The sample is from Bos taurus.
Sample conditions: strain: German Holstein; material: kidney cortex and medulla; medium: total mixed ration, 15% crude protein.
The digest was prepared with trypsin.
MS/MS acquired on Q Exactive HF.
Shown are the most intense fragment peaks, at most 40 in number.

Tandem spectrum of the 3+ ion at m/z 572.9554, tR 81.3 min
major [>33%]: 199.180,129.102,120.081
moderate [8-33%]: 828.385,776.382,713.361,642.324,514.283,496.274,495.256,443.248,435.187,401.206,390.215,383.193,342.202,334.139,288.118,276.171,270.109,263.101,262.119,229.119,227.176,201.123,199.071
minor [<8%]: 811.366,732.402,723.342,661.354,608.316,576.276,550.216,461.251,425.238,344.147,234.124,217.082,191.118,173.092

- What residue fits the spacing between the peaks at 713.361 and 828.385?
  The separation is 115.024, consistent with aspartate (D) at residue mass 115.027.

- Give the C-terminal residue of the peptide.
  It is serine (S).

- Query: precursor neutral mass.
  1715.844 Da, from (m/z − 1.00728) × 3.

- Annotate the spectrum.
  495.256 is y4; 642.324 is y5 +F; 713.361 is y6 +A; 828.385 is y7 +D; 227.176 is b2 +LL; 342.202 is b3 +D; 443.248 is b4 +T; 514.283 is b5 +A; 661.354 is b6 +F; 776.382 is b7 +D; 811.366 is y7-NH3; 425.238 is b4-H2O; 496.274 is b5-H2O; 199.180 is a2; 173.092 is int. TA; 199.071 is int. DT-H2O; 201.123 is int. LD-CO; 217.082 is int. DT; 229.119 is int. LD; 234.124 is int. NF-CO; 262.119 is int. NF; 263.101 is int. FD; 270.109 is int. DTA-H2O; 276.171 is int. FK; 288.118 is int. DTA; 334.139 is int. AFD; 344.147 is int. DLD; 390.215 is int. FKN; 435.187 is int. DTAF; 461.251 is int. AFKN; 120.081 is imm F

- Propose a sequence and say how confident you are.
  LLDTAFDLDAFKNFS
Posterior probability: 0.99
Lower-ranked matches: -

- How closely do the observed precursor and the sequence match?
  With a calculated m/z of 572.9542, the error comes to +2.2 ppm.

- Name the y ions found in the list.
  y4, y5, y6 and y7.

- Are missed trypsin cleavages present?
  n = 1; after K12.

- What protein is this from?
  2-oxoglutarate dehydrogenase complex component E1 (OGDH, Q148N0), residues 1009 to 1023; the same sequence is also encoded elsewhere (other genes: 1).